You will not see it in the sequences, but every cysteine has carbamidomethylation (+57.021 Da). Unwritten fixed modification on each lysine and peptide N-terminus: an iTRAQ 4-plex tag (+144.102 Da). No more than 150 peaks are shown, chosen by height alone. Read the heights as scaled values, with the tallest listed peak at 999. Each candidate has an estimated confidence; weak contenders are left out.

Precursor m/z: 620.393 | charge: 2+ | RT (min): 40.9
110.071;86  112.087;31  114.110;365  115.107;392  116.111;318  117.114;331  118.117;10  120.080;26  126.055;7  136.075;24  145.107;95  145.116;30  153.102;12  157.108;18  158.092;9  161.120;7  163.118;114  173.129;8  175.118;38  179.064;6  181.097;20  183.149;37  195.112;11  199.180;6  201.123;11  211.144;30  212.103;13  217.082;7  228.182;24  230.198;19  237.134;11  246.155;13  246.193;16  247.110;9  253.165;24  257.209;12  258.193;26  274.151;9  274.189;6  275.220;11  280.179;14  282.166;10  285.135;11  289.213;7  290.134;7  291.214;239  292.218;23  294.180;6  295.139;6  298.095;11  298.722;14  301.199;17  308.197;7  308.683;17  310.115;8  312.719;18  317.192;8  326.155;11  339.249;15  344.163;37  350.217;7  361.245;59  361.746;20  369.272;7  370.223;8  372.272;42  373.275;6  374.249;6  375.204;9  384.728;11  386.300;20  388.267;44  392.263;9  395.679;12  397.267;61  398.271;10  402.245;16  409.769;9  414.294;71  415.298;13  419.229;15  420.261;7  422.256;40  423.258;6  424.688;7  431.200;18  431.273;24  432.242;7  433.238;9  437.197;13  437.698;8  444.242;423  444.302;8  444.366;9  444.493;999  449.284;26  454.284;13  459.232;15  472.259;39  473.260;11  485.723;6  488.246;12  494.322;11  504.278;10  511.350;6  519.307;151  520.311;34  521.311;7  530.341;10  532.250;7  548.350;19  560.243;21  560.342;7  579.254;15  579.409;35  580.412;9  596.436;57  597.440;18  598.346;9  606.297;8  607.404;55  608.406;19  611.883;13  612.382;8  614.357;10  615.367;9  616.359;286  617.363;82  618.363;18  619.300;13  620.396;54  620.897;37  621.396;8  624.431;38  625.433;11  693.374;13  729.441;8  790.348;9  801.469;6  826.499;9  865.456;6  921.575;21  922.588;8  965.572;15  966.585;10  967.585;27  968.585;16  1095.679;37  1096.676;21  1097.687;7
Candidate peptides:
1. IRPLPPMK (0.99)
Monoisotopic mass: 1238.7777 Da
Matched intensity: 51%
Cleavages seen: 7 of 7
From protein: Large ribosomal subunit protein uL2m (MRPL2, Q5T653)
Protein's organism: Homo sapiens
Residues whose order the peaks leave open: none
Ions assigned:
| m/z | ion |
|---|---|
| 291.214 | y1 +K |
| 422.256 | y2 +M |
| 519.307 | y3 +P |
| 616.359 | y4 +P |
| 308.683 | y4++ |
| 729.441 | y5 +L |
| 826.499 | y6 +P |
| 258.193 | b1 +I |
| 414.294 | b2 +R |
| 511.350 | b3 +P |
| 624.431 | b4 +L |
| 312.719 | b4++ |
| 361.245 | b5++ +P |
| 409.769 | b6++ +P |
| 274.189 | y1-NH3 |
| 598.346 | y4-H2O |
| 965.572 | y7-NH3 |
| 397.267 | b2-NH3 |
| 494.322 | b3-NH3 |
| 607.404 | b4-NH3 |
| 230.198 | a1 |
| 386.300 | a2 |
| 596.436 | a4 |
| 611.883 | prec-NH3++ |
| 620.396 | prec++ |
| 308.197 | internal PLP |
| 326.155 | internal PPM |
| 112.087 | R-NH3 immonium |
| 145.107 | cleaved tag |
| 114.110 | tag reporter |
| 115.107 | tag reporter |
| 116.111 | tag reporter |
| 117.114 | tag reporter |
| 118.117 | tag reporter 13C |
| 292.218 | y1 13C |
| 361.746 | b5++ 13C |
| 398.271 | b2-NH3 13C |
| 415.298 | b2 13C |
| 423.258 | y2 13C |
| 520.311 | y3 13C |
| 521.311 | y3 13C2 |
| 597.440 | a4 13C |
| 608.406 | b4-NH3 13C |
| 612.382 | prec-NH3++ 13C |
| 617.363 | y4 13C |
| 618.363 | y4 13C2 |
| 620.897 | prec++ 13C |
| 621.396 | prec++ 13C2 |
| 625.433 | b4 13C |
| 966.585 | y7-NH3 13C |

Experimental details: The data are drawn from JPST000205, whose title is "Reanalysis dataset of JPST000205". Organism(s): Homo sapiens. Sample conditions: strain: HCT116; material: cells; health: colorectal cancer; itraq mix: metastatic clone (116, 117) vs non-metastatic parent clone (114, 115). Enzymatic digestion was performed using trypsin. Spectra from LTQ Orbitrap Velos.